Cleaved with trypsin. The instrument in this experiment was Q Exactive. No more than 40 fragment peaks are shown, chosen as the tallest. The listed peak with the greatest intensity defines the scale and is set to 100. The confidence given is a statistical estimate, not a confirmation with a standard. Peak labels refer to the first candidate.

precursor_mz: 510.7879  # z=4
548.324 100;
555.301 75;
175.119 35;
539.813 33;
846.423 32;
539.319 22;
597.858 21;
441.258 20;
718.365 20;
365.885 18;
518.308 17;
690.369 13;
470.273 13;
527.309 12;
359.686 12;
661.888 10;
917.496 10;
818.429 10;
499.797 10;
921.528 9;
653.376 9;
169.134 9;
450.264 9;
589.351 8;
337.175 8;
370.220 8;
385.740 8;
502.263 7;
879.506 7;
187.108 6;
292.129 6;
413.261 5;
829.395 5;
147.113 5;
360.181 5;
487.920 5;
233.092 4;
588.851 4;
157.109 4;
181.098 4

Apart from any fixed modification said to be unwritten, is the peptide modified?
No, nothing to report.

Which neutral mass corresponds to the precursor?
(m/z − 1.00728) × 4 = 2039.122 Da.

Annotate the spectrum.
157.11 is y1-H2O; 175.12 is y1; 292.13 is internal YQ; 359.69 is b7²⁺; 365.89 is y9³⁺; 370.22 is b4; 385.74 is y6²⁺; 413.26 is a5; 441.26 is b5; 450.26 is y7²⁺; 499.80 is y8²⁺; 527.31 is a6; 539.32 is y9-H2O²⁺; 539.81 is y9-NH3²⁺; 548.32 is y9²⁺; 555.30 is b6; 588.85 is y10-H2O²⁺; 597.86 is y10²⁺; 653.38 is y11-NH3²⁺; 661.89 is y11²⁺; 690.37 is a7; 718.37 is b7; 818.43 is a8; 829.40 is b8-NH3; 846.42 is b8

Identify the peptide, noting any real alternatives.
#1 RVGGANYQVPVEVRPSRR (firm)